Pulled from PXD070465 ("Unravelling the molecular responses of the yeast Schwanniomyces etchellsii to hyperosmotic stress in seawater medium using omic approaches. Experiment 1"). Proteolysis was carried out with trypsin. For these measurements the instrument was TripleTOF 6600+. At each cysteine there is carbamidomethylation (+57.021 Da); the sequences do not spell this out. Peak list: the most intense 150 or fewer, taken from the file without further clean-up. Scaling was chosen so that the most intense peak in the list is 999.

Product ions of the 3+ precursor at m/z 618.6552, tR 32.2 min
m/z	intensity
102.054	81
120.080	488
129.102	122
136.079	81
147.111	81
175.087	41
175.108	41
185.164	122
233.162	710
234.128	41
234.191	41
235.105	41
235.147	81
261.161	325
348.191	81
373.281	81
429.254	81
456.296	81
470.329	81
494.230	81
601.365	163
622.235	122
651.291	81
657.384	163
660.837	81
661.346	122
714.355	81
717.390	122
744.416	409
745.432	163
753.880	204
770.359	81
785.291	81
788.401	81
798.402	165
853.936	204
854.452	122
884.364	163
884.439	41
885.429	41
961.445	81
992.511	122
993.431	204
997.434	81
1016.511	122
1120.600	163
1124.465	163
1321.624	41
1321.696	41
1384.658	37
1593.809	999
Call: FISWAEKEFDMPILK
Confidence in the match: near certain
Chemical formula: C89H132N18O23S | Theoretical neutral mass: 1852.9433 Da | Error: +0.2 ppm | Share of listed intensity explained: 54% | Backbone bonds with an ion: 10 of 14 | Observed mass: 1852.944 Da | Order taken from the database: A5-E6, E8-D10
Labelled peaks: immonium E (102.054); immonium F (120.080); y1-H2O (129.102); y1 (147.111); a2 (233.162); b2 (261.161); b3 (348.191); y3 (373.281); y4 (470.329); y5 (601.365); y11^2+ (660.837); y12^2+ (753.880); y13-H2O^2+ (788.401); y14^2+ (853.936); y8 (992.511); y9 (1120.600); y13 (1593.809)